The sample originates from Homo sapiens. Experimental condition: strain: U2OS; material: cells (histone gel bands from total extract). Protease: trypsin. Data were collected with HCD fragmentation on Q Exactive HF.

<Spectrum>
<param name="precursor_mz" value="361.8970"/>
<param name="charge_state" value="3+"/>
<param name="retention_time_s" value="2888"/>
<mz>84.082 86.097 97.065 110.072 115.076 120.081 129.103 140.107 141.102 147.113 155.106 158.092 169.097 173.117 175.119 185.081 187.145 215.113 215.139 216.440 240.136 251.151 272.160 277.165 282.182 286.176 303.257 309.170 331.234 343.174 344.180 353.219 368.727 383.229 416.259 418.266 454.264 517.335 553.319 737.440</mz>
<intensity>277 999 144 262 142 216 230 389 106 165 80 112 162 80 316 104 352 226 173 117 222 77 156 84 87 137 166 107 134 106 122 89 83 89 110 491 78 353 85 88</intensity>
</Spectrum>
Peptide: TIAPALVSK(prop)K - 90%
Mods: propionylation on K9
Elemental formula: C50H90N12O14
Theoretical neutral mass: 1082.6699 Da
Intensity explained: 52%
Bond coverage: 8 of 9
From protein: Alpha-enolase (ENO1, P06733)
Protein positions: 72-81
Protein's organism: Homo sapiens
Order not fixed by the main ion series: T1-I2
Ions assigned:
* 86.097 = L/I immonium
* 418.266 = y3
* 517.335 = y4
* 187.145 = a2
* 84.082 = K-NH3 immonium
* 129.103 = y1-H2O
* 240.136 = internal-APA
* 215.139 = b2
* 147.113 = y1
* 286.176 = b3
* 331.234 = y2
* 383.229 = b4
* 353.219 = internal-IAPA
* 282.182 = internal-IAP
* 454.264 = b5